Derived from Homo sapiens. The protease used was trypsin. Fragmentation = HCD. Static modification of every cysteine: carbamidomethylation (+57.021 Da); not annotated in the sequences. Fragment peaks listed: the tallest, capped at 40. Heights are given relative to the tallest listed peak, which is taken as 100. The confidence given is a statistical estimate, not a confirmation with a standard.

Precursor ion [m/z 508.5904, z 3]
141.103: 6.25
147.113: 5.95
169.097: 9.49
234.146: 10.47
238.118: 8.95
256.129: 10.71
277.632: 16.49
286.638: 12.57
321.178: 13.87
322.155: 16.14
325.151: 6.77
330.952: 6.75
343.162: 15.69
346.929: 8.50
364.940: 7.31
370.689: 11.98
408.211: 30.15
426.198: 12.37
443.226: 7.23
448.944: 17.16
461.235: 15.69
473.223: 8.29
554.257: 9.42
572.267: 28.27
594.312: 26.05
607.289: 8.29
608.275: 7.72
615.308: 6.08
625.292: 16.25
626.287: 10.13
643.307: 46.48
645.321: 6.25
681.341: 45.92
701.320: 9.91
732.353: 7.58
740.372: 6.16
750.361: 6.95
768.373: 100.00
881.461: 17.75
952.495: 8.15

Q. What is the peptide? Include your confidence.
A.
1) PSASTQALSSSVSSSK	high

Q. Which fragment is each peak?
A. y1 147.113 | y2 234.146 | b3-18 238.118 | b3 256.129 | y3 321.178 | b4-18 325.151 | b4 343.162 | y4 408.211 | b5-18 426.198 | b6-18 554.257 | b6 572.267 | y6 594.312 | a7 615.308 | b7-18 625.292 | b7-17 626.287 | b7 643.307 | y7 681.341 | y8-18 750.361 | y8 768.373 | y9 881.461 | y10 952.495

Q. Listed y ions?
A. y1, y2, y3, y4, y6, y7, y8, y9 and y10.

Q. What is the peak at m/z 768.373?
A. m/z 768.373 is assigned as y8, that is, the last 8 residues (SSSVSSSK), charge 1+.

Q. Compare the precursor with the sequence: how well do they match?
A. From the calculated m/z, 508.5898, an error of +1.2 ppm follows.